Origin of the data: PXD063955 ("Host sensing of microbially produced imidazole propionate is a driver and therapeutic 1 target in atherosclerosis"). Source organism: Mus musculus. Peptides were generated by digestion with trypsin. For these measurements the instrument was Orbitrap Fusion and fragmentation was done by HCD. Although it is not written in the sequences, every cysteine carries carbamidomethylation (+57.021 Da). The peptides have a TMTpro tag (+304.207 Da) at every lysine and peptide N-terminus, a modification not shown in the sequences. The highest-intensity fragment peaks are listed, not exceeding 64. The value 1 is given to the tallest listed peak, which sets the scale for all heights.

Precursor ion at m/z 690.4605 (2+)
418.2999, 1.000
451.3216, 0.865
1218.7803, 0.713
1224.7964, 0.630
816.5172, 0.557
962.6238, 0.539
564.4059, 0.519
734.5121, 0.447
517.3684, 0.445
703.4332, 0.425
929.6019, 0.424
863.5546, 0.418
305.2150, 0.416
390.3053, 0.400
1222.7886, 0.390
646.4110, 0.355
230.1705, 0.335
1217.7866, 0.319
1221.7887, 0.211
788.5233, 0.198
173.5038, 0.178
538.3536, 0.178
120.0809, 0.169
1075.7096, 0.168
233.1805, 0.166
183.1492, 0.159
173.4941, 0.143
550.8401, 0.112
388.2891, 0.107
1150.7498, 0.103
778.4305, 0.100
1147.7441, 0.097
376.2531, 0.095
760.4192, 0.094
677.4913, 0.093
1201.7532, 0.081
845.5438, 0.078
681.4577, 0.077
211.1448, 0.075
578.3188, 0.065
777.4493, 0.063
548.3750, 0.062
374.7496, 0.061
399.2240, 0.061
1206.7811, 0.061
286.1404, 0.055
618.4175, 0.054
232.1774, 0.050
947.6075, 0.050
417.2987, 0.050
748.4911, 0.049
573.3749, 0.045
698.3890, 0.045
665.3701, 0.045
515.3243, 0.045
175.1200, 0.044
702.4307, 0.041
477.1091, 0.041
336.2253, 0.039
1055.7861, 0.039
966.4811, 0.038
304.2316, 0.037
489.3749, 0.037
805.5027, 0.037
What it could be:
#1 IVEGILK (prob. 0.99)
Calculated monoisotopic mass: 1378.9045 Da; Share of listed intensity explained: 57%; Backbone bonds with an ion: 6 of 6; Protein's organism: Mus musculus; Neutral mass: 1378.906 Da; Order taken from the database: none
Peak labels:
* 451.3216 = y1 +K
* 564.4059 = y2 +L
* 677.4913 = y3 +I
* 734.5121 = y4 +G
* 863.5546 = y5 +E
* 962.6238 = y6 +V
* 418.2999 = b1 +I
* 517.3684 = b2 +V
* 646.4110 = b3 +E
* 703.4332 = b4 +G
* 816.5172 = b5 +I
* 929.6019 = b6 +L
* 845.5438 = y5-H2O
* 390.3053 = a1
* 489.3749 = a2
* 618.4175 = a3
* 788.5233 = a5
* 681.4577 = prec-H2O 2+
* 286.1404 = int VEG
* 399.2240 = int VEGI
* 305.2150 = tag ion